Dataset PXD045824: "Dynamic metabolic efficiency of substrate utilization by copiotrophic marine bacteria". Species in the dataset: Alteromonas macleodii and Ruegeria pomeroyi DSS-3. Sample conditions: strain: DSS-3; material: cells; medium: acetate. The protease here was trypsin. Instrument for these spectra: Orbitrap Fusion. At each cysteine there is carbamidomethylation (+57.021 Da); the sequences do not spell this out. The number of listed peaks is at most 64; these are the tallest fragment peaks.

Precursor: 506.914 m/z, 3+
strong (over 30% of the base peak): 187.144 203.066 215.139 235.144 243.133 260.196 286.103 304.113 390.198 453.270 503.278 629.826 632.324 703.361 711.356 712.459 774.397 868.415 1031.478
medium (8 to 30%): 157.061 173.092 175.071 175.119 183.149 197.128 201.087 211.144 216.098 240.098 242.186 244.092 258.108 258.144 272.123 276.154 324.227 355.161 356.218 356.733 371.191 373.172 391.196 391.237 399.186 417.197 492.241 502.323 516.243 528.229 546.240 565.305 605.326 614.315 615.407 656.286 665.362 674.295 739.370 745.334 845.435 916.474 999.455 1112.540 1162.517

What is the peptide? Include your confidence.
SDTLEQAAAELNEK
Confidence in the match: very high, 99%

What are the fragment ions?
{"175.07": "a_2", "203.07": "b_2", "258.14": "y_2-H2O", "272.12": "internal AAE", "276.15": "y_2", "286.10": "b_3-H2O", "304.11": "b_3", "371.19": "internal LEQ", "373.17": "y_3-NH3", "390.20": "y_3", "399.19": "b_4-H2O", "417.20": "b_4", "503.28": "y_4", "528.23": "b_5-H2O", "546.24": "b_5", "614.32": "y_5-H2O", "632.32": "y_5", "656.29": "b_6-H2O", "674.30": "b_6", "703.36": "y_6", "745.33": "b_7", "774.40": "y_7", "845.44": "y_8"}

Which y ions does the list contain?
y2, y3, y4, y5, y6, y7 and y8.

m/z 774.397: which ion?
Ion y_7 is the peak at m/z 774.397: the last 7 residues (AAELNEK), charge 1+.

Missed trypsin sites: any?
No missed sites.

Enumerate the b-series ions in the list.
b2, b3, b4, b5, b6 and b7.